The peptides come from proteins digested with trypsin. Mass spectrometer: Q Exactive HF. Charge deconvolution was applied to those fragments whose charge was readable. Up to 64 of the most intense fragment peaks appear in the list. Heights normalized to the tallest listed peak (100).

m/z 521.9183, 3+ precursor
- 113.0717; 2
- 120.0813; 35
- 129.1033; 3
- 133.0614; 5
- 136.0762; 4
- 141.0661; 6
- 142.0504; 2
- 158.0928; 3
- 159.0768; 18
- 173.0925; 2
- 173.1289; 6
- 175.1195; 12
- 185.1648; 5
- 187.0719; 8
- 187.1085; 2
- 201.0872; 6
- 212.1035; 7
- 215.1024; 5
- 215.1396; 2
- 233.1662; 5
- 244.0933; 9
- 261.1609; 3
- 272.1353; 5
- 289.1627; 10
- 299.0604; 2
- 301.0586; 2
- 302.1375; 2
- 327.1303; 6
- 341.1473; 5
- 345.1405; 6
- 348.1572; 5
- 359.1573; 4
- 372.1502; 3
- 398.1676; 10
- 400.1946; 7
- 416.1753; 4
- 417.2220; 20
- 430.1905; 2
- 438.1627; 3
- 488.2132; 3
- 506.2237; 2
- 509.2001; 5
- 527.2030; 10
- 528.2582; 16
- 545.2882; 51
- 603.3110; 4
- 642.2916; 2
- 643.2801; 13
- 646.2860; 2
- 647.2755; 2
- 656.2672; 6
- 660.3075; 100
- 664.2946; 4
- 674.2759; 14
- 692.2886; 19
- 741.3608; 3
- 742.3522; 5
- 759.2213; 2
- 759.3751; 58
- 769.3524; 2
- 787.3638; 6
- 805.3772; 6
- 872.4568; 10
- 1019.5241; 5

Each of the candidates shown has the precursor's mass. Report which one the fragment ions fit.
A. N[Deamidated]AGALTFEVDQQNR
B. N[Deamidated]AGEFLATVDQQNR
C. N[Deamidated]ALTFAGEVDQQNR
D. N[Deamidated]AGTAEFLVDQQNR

Answer: D
Matched b and y ions by option: 9 for A, 9 for B, 8 for C and 13 for D.

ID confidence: confident, 99%
Ion assignments: 120.0813 is Imm-F; 158.0928 is y1-NH3; 159.0768 is a2; 173.0925 is internal TA; 175.1195 is y1; 187.0719 is b2; 187.1085 is internal VD-CO; 201.0872 is internal AE; 215.1024 is internal VD; 233.1662 is internal FL-CO; 244.0933 is b3; 261.1609 is internal FL; 272.1353 is y2-NH3; 289.1627 is y2; 302.1375 is internal TAE; 327.1303 is b4-H2O; 345.1405 is b4; 348.1572 is internal AEF; 359.1573 is internal GTAE; 372.1502 is internal DQQ; 398.1676 is b5-H2O; 400.1946 is y3-NH3; 416.1753 is b5; 417.2220 is y3; 528.2582 is y4-NH3; 642.2916 is y5-H2O; 643.2801 is y5-NH3; 660.3075 is y5; 664.2946 is a7; 674.2759 is b7-H2O; 692.2886 is b7; 741.3608 is y6-H2O; 742.3522 is y6-NH3; 759.3751 is y6; 787.3638 is b8-H2O; 805.3772 is b8; 872.4568 is y7; 1019.5241 is y8